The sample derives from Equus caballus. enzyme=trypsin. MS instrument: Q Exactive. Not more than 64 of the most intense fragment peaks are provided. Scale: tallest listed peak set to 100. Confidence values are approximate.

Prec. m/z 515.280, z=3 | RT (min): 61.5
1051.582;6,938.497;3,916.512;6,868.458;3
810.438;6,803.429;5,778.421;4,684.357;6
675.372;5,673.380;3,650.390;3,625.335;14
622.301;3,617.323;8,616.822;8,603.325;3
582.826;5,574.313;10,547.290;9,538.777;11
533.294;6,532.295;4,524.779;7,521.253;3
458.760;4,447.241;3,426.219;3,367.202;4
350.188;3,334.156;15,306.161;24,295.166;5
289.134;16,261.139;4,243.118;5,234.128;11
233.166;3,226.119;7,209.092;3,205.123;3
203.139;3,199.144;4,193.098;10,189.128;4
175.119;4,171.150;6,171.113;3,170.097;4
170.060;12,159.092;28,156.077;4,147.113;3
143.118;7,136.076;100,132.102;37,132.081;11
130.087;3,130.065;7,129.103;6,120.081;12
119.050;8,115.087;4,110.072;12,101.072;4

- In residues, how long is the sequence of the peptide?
  The peptide has 12 residues.

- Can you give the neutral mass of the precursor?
  Applying (m/z − 1.00728) × 3 yields 1542.818 Da.

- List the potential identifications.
  WFLQHRPQVGYI - confident

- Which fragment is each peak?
  132.102	y1 +I
295.166	y2 +Y
334.156	b2 +WF
447.241	b3 +L
868.458	b6 +QHR
547.290	b8++ +PQ
625.335	b10++ +VG
426.219	b6-NH3++
538.777	b8-NH3++
616.822	b10-NH3++
306.161	a2
226.119	int PQ
101.072	imm. Q
110.072	imm. H
120.081	imm. F
136.076	imm. Y
159.092	imm. W
617.323	b10-NH3++ isotope

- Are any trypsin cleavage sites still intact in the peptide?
  There are none.

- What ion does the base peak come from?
  m/z 136.076 is identified as imm. Y, representing the immonium ion of tyrosine.

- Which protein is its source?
  Thrombospondin-4 (THBS4, F7E0P3), residues 883 to 894; the same sequence is also encoded elsewhere (other genes: 1).

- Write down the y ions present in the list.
  y1 and y2.